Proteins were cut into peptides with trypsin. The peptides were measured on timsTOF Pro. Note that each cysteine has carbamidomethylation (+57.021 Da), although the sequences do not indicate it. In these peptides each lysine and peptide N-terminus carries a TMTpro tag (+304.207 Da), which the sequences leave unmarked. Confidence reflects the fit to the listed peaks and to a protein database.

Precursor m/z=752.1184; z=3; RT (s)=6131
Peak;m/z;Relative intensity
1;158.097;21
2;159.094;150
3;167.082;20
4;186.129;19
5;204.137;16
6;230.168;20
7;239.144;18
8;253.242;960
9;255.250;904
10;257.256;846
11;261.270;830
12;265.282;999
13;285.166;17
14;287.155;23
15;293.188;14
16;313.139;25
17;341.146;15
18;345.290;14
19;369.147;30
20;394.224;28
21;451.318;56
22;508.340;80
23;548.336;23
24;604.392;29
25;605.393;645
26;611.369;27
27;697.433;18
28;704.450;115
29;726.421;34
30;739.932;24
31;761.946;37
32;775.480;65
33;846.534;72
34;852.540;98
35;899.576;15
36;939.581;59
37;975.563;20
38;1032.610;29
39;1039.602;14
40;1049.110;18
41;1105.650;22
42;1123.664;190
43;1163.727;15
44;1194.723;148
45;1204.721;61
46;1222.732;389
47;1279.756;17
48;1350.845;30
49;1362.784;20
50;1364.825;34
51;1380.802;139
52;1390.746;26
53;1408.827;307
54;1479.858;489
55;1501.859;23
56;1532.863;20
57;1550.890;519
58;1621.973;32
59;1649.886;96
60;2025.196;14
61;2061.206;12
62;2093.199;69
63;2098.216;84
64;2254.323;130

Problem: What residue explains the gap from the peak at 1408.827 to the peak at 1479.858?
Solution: The spacing comes out at 71.031. That corresponds to alanine (A), residue mass 71.037.

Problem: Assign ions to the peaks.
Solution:
| m/z | ion |
|---|---|
| 451.318 | y1 +K |
| 508.340 | y2 +G |
| 605.393 | y3 +P |
| 704.450 | y4 +V |
| 846.534 | y6 +AA |
| 1032.610 | y7 +W |
| 852.540 | b2 +KD |
| 939.581 | b3 +S |
| 1123.664 | b5 +PS |
| 1222.732 | b6 +V |
| 1408.827 | b7 +W |
| 1479.858 | b8 +A |
| 1550.890 | b9 +A |
| 1105.650 | b5-18 |
| 1204.721 | b6-18 |
| 1532.863 | b9-18 |
| 1380.802 | a7 |
| 2254.323 | p |
| 159.094 | Imm-W |

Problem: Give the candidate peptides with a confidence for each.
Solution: KDSPSVWAAVPGK [firm, 99%]

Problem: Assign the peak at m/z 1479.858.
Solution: The ion at m/z 1479.858 is b8, corresponding to the first 8 residues (KDSPSVWA), charge 1+.

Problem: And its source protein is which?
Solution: Profilin (Pfn1, A0A3L7GNI5), residues 26 to 38.

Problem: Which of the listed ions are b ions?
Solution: b2, b3, b5, b6, b7, b8 and b9.